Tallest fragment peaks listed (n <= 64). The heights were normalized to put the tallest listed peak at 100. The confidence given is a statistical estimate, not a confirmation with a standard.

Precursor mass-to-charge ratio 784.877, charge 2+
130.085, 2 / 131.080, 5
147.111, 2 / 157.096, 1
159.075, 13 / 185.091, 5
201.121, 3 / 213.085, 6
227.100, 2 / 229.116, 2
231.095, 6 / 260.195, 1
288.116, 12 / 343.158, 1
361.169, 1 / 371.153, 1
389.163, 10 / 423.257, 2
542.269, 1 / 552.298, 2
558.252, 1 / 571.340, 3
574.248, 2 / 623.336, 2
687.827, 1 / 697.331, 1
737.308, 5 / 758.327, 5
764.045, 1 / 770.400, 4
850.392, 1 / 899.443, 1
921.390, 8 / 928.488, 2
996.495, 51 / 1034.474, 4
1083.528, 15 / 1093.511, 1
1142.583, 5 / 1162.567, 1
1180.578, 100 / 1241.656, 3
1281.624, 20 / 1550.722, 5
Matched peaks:
* 147.111 = y1
* 260.195 = y2
* 423.257 = y3
* 552.298 = y4
* 623.336 = y5
* 770.400 = y6
* 899.443 = y7
* 996.495 = y8
* 1083.528 = y9
* 542.269 = y9++
* 1180.578 = y10
* 1281.624 = y11
* 159.075 = b2
* 288.116 = b3
* 389.163 = b4
* 130.085 = y1-NH3
* 1162.567 = y10-H2O
* 371.153 = b4-H2O
* 131.080 = a2
* 361.169 = a4
* 157.096 = int. PS-CO
* 185.091 = int. PS
* 213.085 = int. ET-H2O
* 227.100 = int. PE
* 231.095 = int. ET
* 558.252 = int. PSPEF
* 574.248 = int. PEFAE
* 737.308 = int. PEFAEY
Best hit: SAETPSPEFAEYIK
How sure: near certain, 99%
Modifications: none; Calculated monoisotopic mass: 1567.7406 Da; Explained intensity: 85%; Bond coverage: 12 of 13; Neutral mass: 1567.739 Da; Residues whose order the peaks leave open: S1-A2

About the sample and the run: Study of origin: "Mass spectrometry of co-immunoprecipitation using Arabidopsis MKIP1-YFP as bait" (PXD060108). The sample under study is from Arabidopsis thaliana. The sample: strain: Col-0; extract: anti-YFP co-immunoprecipitate. Protease for the digest: trypsin. Mass spectrometer: Q Exactive. The peak lists were processed by MaxQuant, which moves fragments of known charge to their 1+ m/z.